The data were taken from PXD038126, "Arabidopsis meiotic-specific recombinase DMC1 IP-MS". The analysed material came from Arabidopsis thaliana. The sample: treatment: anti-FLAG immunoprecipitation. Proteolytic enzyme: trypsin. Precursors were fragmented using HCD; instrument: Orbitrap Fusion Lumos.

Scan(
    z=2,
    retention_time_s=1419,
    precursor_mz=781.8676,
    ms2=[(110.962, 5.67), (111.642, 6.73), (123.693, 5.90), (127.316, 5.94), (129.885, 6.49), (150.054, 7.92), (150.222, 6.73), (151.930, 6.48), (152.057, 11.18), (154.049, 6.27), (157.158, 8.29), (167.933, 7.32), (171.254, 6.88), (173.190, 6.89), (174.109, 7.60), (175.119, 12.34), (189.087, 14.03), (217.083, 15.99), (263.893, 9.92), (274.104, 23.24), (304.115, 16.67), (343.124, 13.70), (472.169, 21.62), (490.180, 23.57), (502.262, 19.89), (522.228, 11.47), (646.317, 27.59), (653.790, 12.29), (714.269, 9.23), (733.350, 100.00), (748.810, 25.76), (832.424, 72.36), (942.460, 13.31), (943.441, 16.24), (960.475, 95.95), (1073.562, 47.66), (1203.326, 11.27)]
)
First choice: SESGEIQVSGSPTER (0.99)
Mods: none | Chemical formula: C62H103N19O28 | Theoretical neutral mass: 1561.7220 Da | Precursor error: -0.9 ppm | Measured neutral mass: 1561.721 Da
What each peak is:
* 175.119 = y1
* 502.262 = y4
* 646.317 = y6
* 733.350 = y7
* 832.424 = y8
* 960.475 = y9
* 1073.562 = y10
* 217.083 = b2
* 304.115 = b3
* 490.180 = b5
* 942.460 = y9-H2O
* 343.124 = b4-H2O
* 472.169 = b5-H2O
* 189.087 = a2
* 274.104 = internal ESG